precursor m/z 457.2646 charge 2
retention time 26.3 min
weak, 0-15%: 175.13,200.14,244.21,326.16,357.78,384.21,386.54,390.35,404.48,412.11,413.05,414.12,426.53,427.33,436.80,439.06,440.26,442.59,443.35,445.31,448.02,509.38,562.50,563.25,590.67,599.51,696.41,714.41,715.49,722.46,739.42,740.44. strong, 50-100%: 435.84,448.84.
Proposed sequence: [+43.0058]-RPVITER (more likely than not, 80%); else something unlisted (less likely, 20%)
Neutral mass: 912.515 Da
Assigned peaks: {"y1": 175.13, "b1": 200.14, "y6²⁺": 357.78, "prec-H2O²⁺": 448.02, "y6-H2O": 696.41, "y6": 714.41, "y6 iso1": 715.49, "b6": 739.42, "b6 iso1": 740.44}

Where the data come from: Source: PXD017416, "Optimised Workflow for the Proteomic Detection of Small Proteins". organism=Bacillus subtilis subsp. subtilis str. 168. Protein digestion was performed with trypsin. Note that fragmentation was by CID. Expect fragment mass errors of up to 0.5 m/z.